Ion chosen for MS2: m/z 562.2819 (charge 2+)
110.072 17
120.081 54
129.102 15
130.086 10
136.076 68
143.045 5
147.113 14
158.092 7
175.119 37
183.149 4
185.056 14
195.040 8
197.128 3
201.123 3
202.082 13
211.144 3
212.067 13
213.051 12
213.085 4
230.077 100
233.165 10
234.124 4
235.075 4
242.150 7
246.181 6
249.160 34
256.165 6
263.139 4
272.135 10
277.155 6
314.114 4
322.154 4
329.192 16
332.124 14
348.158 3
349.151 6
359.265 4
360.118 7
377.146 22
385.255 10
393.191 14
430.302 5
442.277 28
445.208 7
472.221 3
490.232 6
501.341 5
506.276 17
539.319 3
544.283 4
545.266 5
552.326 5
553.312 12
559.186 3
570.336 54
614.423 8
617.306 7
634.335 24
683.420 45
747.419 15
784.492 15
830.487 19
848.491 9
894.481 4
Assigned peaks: {"175.12": "y1", "322.15": "y2", "393.19": "y3", "506.28": "y4", "634.34": "y5", "747.42": "y6", "894.48": "y7", "230.08": "b2", "377.15": "b3", "490.23": "b4", "158.09": "y1-NH3", "329.19": "y3-CH4SO", "442.28": "y4-CH4SO", "570.34": "y5-CH4SO", "617.31": "y5-NH3", "683.42": "y6-CH4SO", "830.49": "y7-CH4SO", "212.07": "b2-H2O", "213.05": "b2-NH3", "360.12": "b3-NH3", "472.22": "b4-H2O", "202.08": "a2", "349.15": "a3", "242.15": "LQ internal", "120.08": "imm. F"}
Best match: DNFLQLAM(ox)R
Certainty: 0.99
Molecular formula: C48H78N14O15S | Mass error: +0.1 ppm | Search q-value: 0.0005 | Observed mass: 1122.549 Da | Order not shown by the fragments: D1-N2

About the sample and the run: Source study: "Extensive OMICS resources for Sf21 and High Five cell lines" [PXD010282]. The study's record names Spodoptera frugiperda and Trichoplusia ni. Recorded for this sample: strain: Sf21; material: cells; extract: tryptic peptides, high pH reversed-phase prefractionated; method: MaxQuant Andromeda peak list, HCD FTMS. Proteolysis was carried out with trypsin. Charge deconvolution was applied to those fragments whose charge was readable.